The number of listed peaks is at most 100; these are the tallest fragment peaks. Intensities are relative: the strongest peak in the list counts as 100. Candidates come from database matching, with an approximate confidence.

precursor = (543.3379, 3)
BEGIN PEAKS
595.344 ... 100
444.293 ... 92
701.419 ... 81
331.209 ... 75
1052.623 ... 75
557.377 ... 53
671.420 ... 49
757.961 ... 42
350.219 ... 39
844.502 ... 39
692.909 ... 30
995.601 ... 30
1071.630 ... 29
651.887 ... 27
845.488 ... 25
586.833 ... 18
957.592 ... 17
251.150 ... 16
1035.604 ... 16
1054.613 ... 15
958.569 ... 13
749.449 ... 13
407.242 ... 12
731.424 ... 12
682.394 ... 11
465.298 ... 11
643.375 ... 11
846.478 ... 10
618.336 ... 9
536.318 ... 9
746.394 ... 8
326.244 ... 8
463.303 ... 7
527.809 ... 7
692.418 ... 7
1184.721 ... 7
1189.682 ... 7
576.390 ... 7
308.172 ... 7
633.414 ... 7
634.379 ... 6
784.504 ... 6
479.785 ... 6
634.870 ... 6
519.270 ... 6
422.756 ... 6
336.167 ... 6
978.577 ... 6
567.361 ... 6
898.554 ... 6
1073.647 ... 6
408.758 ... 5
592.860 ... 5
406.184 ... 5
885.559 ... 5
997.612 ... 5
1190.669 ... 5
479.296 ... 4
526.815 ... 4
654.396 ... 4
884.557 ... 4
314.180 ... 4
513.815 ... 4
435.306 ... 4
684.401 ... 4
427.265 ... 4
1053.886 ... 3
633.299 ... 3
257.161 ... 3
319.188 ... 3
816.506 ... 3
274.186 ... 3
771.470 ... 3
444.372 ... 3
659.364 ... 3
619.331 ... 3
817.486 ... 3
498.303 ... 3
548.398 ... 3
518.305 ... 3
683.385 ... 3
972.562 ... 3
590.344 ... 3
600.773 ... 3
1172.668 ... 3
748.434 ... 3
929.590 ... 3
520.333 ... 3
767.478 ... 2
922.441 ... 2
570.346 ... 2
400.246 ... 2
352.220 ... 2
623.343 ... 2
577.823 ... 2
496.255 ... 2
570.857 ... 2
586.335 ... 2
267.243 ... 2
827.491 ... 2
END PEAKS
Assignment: LLVLHGPNLNLLGVR
Assignment confidence: 99%
Intensity explained: 80%
Backbone bonds with an ion: 13 of 14
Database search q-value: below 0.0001
Protein match: 3-dehydroquinate dehydratase (MXAN_1400, Q1DCG6)
Organism: Myxococcus xanthus
Neutral mass: 1626.992 Da
Stretches of unproven order: V14-R15
Peaks accounted for:
- y11^2, 595.344
- y4, 444.293
- y13^2, 701.419
- y3, 331.209
- y10, 1052.623
- y5, 557.377
- y6, 671.420
- y14^2, 757.961
- int. VLH, 350.219
- b8, 844.502
- y13-17^2, 692.909
- y9, 995.601
- b10, 1071.630
- y12^2, 651.887
- y11-17^2, 586.833
- b9, 957.592
- int. LH, 251.150
- y10-17, 1035.604
- b10-17, 1054.613
- y14-17^2, 749.449
- int. VLHG, 407.242
- y12-17^2, 643.375
- b10^2, 536.318
- b3, 326.244
- int. LVLH, 463.303
- b10-17^2, 527.809
- b11, 1184.721
- y11, 1189.682
- b5, 576.390
- int. LHG, 308.172
- b6, 633.414
- y7, 784.504
- b8^2, 422.756
- y9-17, 978.577
- y8, 898.554
- b11^2, 592.860
- int. HGPN, 406.184
- b9^2, 479.296
- y10^2, 526.815
- y6-17, 654.396
- y3-17, 314.180
- y4-17, 427.265
- y2-17, 257.161
- a8, 816.506
- y2, 274.186
- y9^2, 498.303
- y10-17^2, 518.305
- a9, 929.590
- y7-17, 767.478

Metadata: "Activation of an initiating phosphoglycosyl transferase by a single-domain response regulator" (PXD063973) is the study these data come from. Species: Myxococcus xanthus DK 1622. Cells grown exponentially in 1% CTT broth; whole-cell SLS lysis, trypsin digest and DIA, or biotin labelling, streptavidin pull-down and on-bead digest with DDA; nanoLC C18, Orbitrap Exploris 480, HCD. Conditions of this sample: strain: DK1622 background; material: cells. For digestion, trypsin was used. Peptides were fragmented with HCD and the spectra were recorded on Orbitrap Exploris 480.